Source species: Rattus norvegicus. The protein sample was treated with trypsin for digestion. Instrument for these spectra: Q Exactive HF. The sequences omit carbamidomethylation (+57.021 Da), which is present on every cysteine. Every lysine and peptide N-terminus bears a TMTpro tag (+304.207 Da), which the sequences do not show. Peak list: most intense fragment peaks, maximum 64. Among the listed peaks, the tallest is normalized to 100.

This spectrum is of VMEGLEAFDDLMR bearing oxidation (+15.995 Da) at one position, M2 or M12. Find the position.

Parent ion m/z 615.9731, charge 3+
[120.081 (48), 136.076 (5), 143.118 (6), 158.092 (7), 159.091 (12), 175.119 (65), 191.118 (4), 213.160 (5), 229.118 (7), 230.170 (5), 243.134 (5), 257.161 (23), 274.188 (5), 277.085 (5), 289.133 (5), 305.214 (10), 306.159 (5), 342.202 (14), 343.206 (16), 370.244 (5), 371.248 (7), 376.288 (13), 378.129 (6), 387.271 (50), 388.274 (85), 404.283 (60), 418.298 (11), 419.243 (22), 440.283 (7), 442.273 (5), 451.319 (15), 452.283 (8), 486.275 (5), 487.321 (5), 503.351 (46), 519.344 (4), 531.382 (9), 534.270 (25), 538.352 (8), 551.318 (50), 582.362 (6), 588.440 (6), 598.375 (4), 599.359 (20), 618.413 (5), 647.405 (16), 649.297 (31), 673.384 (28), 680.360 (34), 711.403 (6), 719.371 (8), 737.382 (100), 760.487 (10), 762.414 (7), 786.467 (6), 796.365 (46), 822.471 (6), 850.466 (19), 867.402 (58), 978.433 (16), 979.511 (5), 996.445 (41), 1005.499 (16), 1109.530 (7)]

The residue carrying it is M2: VM(+15.99)EGLEAFDDLMR. Ion(s) b2 at 551.318, b4 at 737.382 and y7 at 867.402: match for M2, no match for M12.

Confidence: 0.99
Assignments:
175.119 → y1
306.159 → y2
419.243 → y3
534.270 → y4
649.297 → y5
796.365 → y6
867.402 → y7
996.445 → y8
1109.530 → y9
404.283 → b1
551.318 → b2
680.360 → b3
737.382 → b4
850.466 → b5
979.511 → b6
158.092 → y1-NH3
289.133 → y2-NH3
978.433 → y8-H2O
487.321 → b2-CH4SO
673.384 → b4-CH4SO
719.371 → b4-H2O
786.467 → b5-CH4SO
376.288 → a1
822.471 → a5
229.118 → int(DL)
243.134 → int(LE)
277.085 → int(M(+15.99)E)
378.129 → int(FDD)
120.081 → imm(F)
305.214 → cleaved tag